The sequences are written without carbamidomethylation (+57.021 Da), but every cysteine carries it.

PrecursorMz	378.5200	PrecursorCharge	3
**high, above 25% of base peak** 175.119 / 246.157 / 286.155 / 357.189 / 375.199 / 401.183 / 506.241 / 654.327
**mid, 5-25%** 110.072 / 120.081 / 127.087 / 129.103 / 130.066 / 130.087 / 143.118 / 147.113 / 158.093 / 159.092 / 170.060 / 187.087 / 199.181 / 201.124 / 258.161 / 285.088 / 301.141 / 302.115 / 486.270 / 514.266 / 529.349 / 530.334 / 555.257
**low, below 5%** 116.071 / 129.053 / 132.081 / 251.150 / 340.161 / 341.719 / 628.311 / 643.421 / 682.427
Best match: VWDLNMEAR [almost certain]
Molecular formula: C49H76N14O15S | Matched intensity: 64% | Bonds covered: 7 of 8 | Observed mass: 1132.538 Da | Order not fixed by the main ion series: V1-W2
Identified fragments: 246.16: y2 | 375.20: y3 | 401.18: b3 | 175.12: y1 | 286.16: b2 | 357.19: y3-H2O | 506.24: y4 | 302.12: int(WD) | 258.16: a2 | 159.09: imm(W) | 158.09: y1-NH3 | 514.27: b4 | 486.27: a4 | 628.31: b5

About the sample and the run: The sample was taken from Homo sapiens. Proteolysis was carried out with trypsin. These are HCD spectra.